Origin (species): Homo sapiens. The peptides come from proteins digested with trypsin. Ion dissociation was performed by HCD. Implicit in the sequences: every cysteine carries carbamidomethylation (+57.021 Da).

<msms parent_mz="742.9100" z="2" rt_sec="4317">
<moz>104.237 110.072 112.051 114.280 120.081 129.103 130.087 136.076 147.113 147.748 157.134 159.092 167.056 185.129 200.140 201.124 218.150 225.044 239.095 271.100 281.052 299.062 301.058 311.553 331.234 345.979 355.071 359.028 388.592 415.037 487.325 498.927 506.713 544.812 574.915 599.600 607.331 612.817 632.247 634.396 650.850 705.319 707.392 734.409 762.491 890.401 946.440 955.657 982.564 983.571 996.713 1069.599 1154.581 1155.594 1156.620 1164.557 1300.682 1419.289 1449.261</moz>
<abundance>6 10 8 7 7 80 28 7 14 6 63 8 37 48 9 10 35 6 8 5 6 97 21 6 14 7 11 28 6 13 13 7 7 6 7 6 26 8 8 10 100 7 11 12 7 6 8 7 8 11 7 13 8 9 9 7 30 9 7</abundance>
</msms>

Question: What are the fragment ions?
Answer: imm F = 120.081 | y1-18 = 129.103 | y1-17 = 130.087 | imm Y = 136.076 | y1 = 147.113 | a2 = 157.134 | b2 = 185.129 | y2-18 = 200.140 | y2-17 = 201.124 | y2 = 218.150 | y3 = 331.234 | y5 = 487.325 | y12^2 = 607.331 | y6 = 634.396 | y13^2 = 650.850 | b8-18 = 705.319 | y14^2 = 707.392 | precursor-17^2 = 734.409 | y7 = 762.491 | y9 = 982.564 | y10 = 1069.599 | b12 = 1154.581 | b12 iso1 = 1155.594 | y11 = 1156.620 | y13 = 1300.682

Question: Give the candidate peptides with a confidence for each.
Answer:
1) ALSGSSGYKFGVLAK [very high, 99%]

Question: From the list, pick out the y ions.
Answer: y1, y2, y3, y5, y6, y7, y9, y10, y11, y12, y13 and y14.

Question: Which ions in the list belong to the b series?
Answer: b2 and b12.

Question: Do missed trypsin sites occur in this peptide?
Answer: The number of missed sites is 1: after K9.

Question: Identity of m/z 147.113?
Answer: The signal at m/z 147.113 is annotated y1: the last residue (K), charge 1+.